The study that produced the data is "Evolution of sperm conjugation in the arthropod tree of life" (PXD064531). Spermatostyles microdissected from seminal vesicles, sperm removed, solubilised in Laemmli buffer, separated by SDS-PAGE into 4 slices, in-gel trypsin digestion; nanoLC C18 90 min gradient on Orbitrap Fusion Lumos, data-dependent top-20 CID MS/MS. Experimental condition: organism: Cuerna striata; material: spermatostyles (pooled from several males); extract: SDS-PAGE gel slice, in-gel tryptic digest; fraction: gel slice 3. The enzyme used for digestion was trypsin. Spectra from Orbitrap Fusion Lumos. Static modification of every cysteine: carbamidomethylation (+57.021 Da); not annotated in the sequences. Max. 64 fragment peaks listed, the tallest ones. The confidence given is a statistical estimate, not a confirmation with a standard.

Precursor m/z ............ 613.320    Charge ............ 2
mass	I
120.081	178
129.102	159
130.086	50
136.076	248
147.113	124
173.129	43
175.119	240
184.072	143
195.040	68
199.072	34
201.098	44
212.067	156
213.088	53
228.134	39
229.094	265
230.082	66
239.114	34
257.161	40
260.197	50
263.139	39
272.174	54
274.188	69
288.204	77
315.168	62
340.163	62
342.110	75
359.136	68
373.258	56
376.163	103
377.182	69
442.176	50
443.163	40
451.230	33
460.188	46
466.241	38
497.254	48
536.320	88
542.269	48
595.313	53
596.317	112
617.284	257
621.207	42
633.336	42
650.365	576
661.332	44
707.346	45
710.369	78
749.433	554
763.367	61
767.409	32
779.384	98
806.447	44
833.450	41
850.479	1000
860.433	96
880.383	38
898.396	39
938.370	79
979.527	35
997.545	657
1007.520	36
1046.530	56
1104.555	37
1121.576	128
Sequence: NNFTVNYVVR
Est. probability: 0.99
Theoretical neutral mass: 1224.6251 Da; Explained intensity: 62%; Bond coverage: 8 of 9; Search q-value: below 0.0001; Protein: Filamin (g.36525, A0A1B6FZI9); Location: 240-249; Residues the ladder does not order: none
Peaks accounted for: 175.12 is y1, 274.19 is y2, 373.26 is y3, 536.32 is y4, 650.37 is y5, 749.43 is y6, 850.48 is y7, 997.55 is y8, 229.09 is b2, 376.16 is b3, 257.16 is y2-NH3, 633.34 is y5-NH3, 833.45 is y7-NH3, 212.07 is b2-NH3, 359.14 is b3-NH3, 460.19 is b4-NH3, 201.10 is a2, 263.14 is internal-YV, 315.17 is internal-TVN, 377.18 is internal-VNY, 120.08 is immonium F, 136.08 is immonium Y